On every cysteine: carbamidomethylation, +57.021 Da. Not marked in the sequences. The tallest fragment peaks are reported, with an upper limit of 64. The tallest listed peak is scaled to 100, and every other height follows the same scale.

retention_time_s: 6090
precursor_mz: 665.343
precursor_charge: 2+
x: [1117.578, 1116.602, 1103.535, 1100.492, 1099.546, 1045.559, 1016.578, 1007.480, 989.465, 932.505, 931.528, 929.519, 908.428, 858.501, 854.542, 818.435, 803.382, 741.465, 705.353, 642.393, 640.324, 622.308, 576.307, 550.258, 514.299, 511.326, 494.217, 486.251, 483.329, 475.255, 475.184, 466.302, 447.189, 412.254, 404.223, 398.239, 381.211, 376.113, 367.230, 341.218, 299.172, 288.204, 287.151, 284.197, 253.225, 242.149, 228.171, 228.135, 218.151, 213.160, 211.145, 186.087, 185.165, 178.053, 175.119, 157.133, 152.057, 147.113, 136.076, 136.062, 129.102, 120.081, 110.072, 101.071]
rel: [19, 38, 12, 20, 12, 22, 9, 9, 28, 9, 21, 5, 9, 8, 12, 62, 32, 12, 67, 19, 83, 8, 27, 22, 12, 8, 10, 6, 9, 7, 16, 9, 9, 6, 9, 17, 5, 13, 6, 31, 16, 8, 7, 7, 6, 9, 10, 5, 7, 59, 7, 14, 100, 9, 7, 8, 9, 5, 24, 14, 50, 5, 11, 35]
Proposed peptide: VIQWYPGHMAK [confident]
Modified residues: none
Elemental formula: C63H92N16O14S
Intensity explained: 43%
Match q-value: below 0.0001
Neutral mass: 1328.671 Da
Order taken from the database: V1-I2, P6-G7, H8-M9
Assignments: 185.165 a2 | 640.324 y6 | 213.160 b2 | 129.102 y1-H2O | 101.071 immonium Q | 803.382 y7 | 341.218 b3 | 989.465 y8 | 136.076 immonium Y | 1100.492 y9-NH3 | 110.072 immonium H | 494.217 int(PGHMA) | 218.151 y2 | 486.251 y4 | 147.113 y1

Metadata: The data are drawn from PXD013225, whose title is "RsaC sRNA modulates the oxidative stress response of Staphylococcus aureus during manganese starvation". The biological material was derived from Staphylococcus aureus. Sample conditions: material: cytoplasmic proteins; method: label-free nanoLC-MS/MS. Digested with trypsin.